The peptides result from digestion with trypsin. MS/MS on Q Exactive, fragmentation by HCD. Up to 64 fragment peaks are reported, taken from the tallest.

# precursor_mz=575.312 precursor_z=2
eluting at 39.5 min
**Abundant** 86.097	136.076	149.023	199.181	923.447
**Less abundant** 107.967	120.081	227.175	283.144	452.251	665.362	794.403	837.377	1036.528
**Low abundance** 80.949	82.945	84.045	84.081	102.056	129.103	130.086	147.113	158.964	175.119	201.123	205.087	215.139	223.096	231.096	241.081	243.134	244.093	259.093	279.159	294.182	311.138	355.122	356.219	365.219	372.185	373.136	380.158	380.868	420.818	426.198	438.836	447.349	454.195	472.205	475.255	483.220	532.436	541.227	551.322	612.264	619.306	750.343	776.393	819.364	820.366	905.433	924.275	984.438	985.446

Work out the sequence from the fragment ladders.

With m/z 575.312 and charge 2+, the precursor has a neutral mass of 1148.609 Da.

Stepping through the y ions from the C-terminus, beginning from water plus a proton (19.018):
y1 147.113: +128.095 = K
y2 294.182: +147.069 = F
y3 365.219: +71.037 = A
y4 452.251: +87.032 = S
y5 551.322: +99.071 = V
y6 665.362: +114.040 = N
y7 794.403: +129.041 = E
y8 923.447: +129.044 = E
y9 1036.528: +113.081 = L/I
The whole peptide (MH+) lies 113.09 above the last y ion, matching L/I

b series from the N-terminal end, starting value H+ (1.007):
b2 227.175: +226.168 = possibly L/I + L/I
b3 356.219: +129.044 = E

matched_peptide = LLEENVSAFK; calculated_mass = 1148.608 Da. Caveat: nothing in these steps tells L from I.

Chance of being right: 99%
Ion assignments: 84.045 (imm(E-H2O)); 84.081 (imm(K-NH3)); 86.097 (imm(L/I)); 102.056 (imm(E)); 120.081 (imm(F)); 129.103 (y1-H2O); 130.086 (y1-NH3); 147.113 (y1); 199.181 (a2); 215.139 (internal-LE-CO); 227.175 (b2); 231.096 (internal-EE-CO); 241.081 (internal-EE-H2O); 243.134 (internal-LE); 244.093 (internal-EN); 259.093 (internal-EE); 294.182 (y2); 355.122 (internal-EEN-H2O); 356.219 (b3); 365.219 (y3); 372.185 (internal-NVSA); 373.136 (internal-EEN); 452.251 (y4); 472.205 (internal-EENV); 551.322 (y5); 665.362 (y6); 776.393 (y7-H2O); 794.403 (y7); 905.433 (y8-H2O); 923.447 (y8); 1036.528 (y9)